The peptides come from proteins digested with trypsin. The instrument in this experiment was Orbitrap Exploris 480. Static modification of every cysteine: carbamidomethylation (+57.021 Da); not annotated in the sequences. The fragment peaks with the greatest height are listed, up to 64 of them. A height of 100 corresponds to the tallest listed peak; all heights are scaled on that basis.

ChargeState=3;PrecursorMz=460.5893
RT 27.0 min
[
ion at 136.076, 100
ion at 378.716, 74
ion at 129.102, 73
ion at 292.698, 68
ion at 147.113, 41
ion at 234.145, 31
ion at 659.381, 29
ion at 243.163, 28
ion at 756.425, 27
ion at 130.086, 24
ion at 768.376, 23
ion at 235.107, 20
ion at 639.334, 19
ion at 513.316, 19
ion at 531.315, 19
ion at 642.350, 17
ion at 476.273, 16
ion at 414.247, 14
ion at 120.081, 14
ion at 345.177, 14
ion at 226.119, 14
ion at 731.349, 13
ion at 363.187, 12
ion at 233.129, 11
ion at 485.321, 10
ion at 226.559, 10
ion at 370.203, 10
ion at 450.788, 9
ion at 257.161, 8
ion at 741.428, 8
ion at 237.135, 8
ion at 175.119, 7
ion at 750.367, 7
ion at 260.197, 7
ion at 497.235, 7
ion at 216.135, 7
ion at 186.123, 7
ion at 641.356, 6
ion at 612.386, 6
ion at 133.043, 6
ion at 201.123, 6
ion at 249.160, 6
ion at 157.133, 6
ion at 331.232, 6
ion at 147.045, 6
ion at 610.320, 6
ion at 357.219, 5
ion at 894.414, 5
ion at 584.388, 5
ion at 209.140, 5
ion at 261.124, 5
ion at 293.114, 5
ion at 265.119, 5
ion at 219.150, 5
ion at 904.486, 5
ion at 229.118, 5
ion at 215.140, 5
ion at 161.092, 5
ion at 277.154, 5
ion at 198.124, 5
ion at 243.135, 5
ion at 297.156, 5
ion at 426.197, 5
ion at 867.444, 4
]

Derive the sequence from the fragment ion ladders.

For precursor m/z 460.5893 and charge 3+: neutral mass 1378.746 Da.

y ladder as read from the C-terminus, with water plus a proton (19.018) as the base:
y1 147.113: +128.095 = K
y2 234.145: +87.032 = S
y3 363.187: +129.042 = E
y4 476.273: +113.086 = L/I
y5 639.334: +163.061 = Y
y6 768.376: +129.042 = E
y7 867.444: +99.068 = V
From the final y ion to the whole peptide (MH+): 512.31 = unidentified residues

b series, read from the N-terminus, beginning at a proton (1.007):
b 414.247: +413.240 = unidentified residues
b 513.316: +99.069 = V
b 612.386: +99.070 = V
b 741.428: +129.042 = E
b 904.486: +163.058 = Y

The steps fix (413.240 Da)VVEYLESK, where a mass stands for residues that they leave open. L is written for L/I.

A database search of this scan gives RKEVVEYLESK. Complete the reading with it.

Gap 413.240 -> RKE (413.239)
Whole peptide: calculated 1378.746 Da, measured 1378.746.

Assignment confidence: confident
Marked peaks: {"136.076": "imm(Y)", "129.102": "y1-H2O", "147.113": "y1", "234.145": "y2", "130.086": "y1-NH3", "768.376": "y6", "639.334": "y5", "513.316": "b4", "476.273": "y4", "414.247": "b3", "345.177": "y3-H2O", "363.187": "y3", "485.321": "a4", "257.161": "b4++", "741.428": "b6", "750.367": "y6-H2O", "216.135": "y2-H2O", "612.386": "b5", "584.388": "a5", "904.486": "b7", "867.444": "y7"}